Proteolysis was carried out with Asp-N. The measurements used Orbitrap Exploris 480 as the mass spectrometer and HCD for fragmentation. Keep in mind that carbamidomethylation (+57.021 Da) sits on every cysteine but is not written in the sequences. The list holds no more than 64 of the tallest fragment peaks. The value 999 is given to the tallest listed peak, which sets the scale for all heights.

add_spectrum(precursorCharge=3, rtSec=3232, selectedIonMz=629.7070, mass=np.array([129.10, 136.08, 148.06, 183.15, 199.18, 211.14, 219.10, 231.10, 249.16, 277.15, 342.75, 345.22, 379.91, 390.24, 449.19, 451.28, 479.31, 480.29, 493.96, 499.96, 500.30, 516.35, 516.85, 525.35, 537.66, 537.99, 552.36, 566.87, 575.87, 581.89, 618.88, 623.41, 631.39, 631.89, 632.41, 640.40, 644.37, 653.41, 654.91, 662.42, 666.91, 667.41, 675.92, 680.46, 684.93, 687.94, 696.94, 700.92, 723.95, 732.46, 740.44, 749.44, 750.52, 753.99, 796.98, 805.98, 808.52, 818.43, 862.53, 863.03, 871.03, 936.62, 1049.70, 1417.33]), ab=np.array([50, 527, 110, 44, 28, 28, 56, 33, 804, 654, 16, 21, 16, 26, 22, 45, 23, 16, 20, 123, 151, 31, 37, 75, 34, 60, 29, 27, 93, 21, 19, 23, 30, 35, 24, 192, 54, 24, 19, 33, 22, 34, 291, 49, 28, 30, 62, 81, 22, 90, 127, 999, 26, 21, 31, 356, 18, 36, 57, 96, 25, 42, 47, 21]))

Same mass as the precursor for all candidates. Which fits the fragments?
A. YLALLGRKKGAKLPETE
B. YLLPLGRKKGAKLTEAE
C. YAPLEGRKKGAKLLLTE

Selected: B, YLLPLGRKKGAKLTEAE. Matched fragment ions of the b and y series: 5 for A, 11 for B and 2 for C.

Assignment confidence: very strong
Labelled peaks: 136.08 (imm(Y)); 148.06 (y1); 183.15 (int(LP-CO)); 211.14 (int(LP)); 219.10 (y2); 231.10 (int(TE)); 249.16 (a2); 277.15 (b2); 390.24 (b3); 449.19 (y4); 499.96 (y14^3+); 500.30 (y14^3+ M+1); 537.66 (y15^3+); 537.99 (y15^3+ M+1); 552.36 (int(PLGRK)); 644.37 (y12^2+); 654.91 (b12-NH3^2+); 680.46 (int(PLGRKK)); 700.92 (y13^2+); 740.44 (y14-H2O^2+); 749.44 (y14^2+); 796.98 (y15-H2O^2+); 805.98 (y15^2+); 818.43 (y8); 862.53 (y16^2+); 863.03 (y16^2+ M+1)